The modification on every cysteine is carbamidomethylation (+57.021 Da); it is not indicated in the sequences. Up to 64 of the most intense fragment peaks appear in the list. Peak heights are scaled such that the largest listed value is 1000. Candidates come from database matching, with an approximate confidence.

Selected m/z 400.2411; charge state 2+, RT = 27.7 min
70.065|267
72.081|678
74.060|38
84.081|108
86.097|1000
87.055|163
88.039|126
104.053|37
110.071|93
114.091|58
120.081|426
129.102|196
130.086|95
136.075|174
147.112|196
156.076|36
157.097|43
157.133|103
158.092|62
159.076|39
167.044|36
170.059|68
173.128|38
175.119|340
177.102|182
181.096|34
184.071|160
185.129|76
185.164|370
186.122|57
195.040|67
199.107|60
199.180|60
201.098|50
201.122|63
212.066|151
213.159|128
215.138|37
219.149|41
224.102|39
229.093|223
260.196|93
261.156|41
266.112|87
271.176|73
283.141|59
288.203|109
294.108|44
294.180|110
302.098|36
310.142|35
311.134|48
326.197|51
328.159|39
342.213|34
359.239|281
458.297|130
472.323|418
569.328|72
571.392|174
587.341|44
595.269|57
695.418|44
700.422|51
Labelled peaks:
72.081 → Imm-V
86.097 → Imm-L/I
87.055 → a1
157.133 → int(LA-CO)
158.092 → y1-NH3
175.119 → y1
185.129 → int(LA)
185.164 → int(VL-CO)
201.098 → a2
212.066 → b2-NH3
213.159 → int(VL)
229.093 → b2
271.176 → y2-NH3
288.203 → y2
311.134 → b3-NH3
328.159 → b3
342.213 → y3-NH3
359.239 → y3
472.323 → y4
571.392 → y5
Ranking:
- NNVLAIR - 99%
Mass error: -4.4 ppm; Explained intensity: 54%; Bonds covered: 5 of 6; Source protein: Olfactomedin-4 (OLFM4, Q6UX06); Location: 207-213; Observed mass: 798.468 Da; Order not shown by the fragments: none

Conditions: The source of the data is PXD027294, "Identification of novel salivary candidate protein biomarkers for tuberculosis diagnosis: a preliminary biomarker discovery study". Species of origin: Homo sapiens. The digestion used trypsin. Data were collected with HCD fragmentation on Q Exactive.